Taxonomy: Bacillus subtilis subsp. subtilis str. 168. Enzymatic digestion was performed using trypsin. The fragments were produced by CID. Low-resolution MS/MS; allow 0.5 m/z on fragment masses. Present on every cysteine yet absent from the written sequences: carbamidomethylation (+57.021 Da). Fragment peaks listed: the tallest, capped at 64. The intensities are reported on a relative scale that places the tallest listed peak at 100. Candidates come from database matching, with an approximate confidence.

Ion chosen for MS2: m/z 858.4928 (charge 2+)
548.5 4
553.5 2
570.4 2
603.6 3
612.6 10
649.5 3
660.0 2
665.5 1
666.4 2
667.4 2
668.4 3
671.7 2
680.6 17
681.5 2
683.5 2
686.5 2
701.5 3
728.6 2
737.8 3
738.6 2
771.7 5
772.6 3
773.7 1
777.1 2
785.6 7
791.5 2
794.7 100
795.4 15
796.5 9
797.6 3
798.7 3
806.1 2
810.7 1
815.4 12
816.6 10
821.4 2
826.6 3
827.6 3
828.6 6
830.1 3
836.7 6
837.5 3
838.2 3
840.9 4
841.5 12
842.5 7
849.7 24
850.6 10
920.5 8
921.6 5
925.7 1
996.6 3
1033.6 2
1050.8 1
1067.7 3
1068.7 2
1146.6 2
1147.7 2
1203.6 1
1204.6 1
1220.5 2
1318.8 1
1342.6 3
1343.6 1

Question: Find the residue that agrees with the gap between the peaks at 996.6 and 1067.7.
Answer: Measured gap 71.1 versus residue mass 71.0: a match to alanine (A).

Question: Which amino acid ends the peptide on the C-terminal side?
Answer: Lysine, K.

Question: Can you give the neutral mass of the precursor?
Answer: Neutral mass: 1714.971 Da; formula: (m/z − 1.00728) × 2.

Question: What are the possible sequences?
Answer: YVTERAAELLGRPLK
Certainty: near certain, 99%

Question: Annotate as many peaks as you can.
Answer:
612.6: y11(2+)
649.5: b5
666.4: y6-NH3
680.6: b12(2+)
791.5: b7
849.7: parent-H2O(2+)
920.5: b8
921.6: b8+i
996.6: y9
1033.6: b9
1067.7: y10
1068.7: y10+i
1146.6: b10
1147.7: b10+i
1342.6: b12-NH3
1343.6: b12-NH3+i

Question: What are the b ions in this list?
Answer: b5, b7, b8, b9, b10 and b12.